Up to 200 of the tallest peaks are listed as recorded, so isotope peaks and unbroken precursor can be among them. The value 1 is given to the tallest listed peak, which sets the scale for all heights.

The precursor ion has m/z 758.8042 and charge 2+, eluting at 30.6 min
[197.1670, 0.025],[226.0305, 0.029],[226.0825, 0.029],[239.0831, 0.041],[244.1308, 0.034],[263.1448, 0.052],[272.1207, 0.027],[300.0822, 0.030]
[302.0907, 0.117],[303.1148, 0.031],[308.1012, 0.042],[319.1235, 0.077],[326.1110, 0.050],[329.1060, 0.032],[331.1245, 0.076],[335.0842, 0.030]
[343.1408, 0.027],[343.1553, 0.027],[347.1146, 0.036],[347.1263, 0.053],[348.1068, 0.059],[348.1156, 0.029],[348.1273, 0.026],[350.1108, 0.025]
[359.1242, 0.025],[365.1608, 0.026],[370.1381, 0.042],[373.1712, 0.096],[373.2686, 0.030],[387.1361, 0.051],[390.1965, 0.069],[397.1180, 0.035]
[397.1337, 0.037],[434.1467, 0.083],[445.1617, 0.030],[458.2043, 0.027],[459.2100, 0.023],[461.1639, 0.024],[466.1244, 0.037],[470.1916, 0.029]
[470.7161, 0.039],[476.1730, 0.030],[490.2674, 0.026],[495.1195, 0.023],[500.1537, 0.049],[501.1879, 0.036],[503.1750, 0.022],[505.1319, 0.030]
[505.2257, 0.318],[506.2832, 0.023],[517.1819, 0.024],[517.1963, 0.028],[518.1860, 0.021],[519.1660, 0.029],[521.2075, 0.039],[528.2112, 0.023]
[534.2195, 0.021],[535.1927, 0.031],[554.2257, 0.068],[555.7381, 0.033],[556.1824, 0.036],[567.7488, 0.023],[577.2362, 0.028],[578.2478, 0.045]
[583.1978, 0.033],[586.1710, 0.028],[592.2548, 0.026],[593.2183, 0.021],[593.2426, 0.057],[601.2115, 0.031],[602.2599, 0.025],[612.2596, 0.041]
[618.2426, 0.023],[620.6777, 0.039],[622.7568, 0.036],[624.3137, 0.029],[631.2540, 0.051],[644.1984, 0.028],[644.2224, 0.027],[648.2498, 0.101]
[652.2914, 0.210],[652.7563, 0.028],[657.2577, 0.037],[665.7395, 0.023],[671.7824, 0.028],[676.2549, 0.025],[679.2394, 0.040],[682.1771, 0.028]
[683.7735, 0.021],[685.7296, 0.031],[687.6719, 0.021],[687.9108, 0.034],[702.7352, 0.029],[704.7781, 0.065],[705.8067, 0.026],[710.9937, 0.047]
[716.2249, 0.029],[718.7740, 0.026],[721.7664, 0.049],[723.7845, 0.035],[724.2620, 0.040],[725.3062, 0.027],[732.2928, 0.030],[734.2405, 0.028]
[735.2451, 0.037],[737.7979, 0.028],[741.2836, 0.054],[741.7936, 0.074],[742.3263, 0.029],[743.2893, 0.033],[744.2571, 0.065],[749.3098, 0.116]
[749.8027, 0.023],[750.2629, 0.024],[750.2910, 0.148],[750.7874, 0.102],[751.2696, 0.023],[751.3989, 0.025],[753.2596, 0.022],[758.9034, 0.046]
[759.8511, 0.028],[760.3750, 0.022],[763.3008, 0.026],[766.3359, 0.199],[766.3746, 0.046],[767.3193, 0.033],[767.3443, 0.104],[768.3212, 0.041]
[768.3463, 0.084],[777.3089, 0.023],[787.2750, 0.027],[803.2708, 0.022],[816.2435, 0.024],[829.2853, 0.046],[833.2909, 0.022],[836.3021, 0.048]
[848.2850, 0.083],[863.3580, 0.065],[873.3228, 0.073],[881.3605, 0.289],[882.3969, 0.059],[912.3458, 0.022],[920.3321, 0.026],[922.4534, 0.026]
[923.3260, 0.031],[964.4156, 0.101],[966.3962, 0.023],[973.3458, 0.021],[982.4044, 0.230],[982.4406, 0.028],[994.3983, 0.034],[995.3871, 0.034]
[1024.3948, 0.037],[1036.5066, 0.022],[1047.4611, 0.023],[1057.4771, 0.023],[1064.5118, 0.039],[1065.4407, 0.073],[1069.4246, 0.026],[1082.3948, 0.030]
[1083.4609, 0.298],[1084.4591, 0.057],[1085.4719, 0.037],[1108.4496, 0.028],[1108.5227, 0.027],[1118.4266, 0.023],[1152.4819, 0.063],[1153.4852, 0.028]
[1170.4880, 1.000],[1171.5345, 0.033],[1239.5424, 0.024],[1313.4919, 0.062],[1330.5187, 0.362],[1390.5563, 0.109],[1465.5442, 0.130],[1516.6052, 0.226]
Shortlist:
  WC[Carbamidomethyl]STTDNFDQDK (99%)
PTMs: carbamidomethylation on C2; Precursor error: +0.1 ppm; Share of listed intensity explained: 49%; Cleavages seen: 9 of 11
Fragment annotation:
1170.4880 y10
1330.5187 y11
505.2257 y4
1083.4609 y9
881.3605 y7
982.4044 y8
1516.6052 prec
652.2914 y5
766.3359 y6
750.2910 prec-17(2+)
749.3098 y6-17
767.3443 y6+i
750.7874 prec-17(2+)+i
373.1712 y3-17
768.3463 y6+2i
434.1467 b3
848.2850 b7-17
319.1235 a2
331.1245 internal TDN
1065.4407 y9-18
390.1965 y3
863.3580 y7-18
1152.4819 y10-18
1313.4919 y11-17
1084.4591 y9+i
1085.4719 y9+2i
657.2577 y11-17(2+)
347.1146 b2
244.1308 y2-18
329.1060 b2-18
535.1927 b4
1153.4852 y10-18+i
577.2362 y10-17(2+)
517.1819 b4-18
618.2426 b5-18

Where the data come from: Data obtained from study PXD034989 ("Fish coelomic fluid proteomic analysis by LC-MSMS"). Enzymatic digestion was performed using trypsin. Spectra were acquired on timsTOF Pro.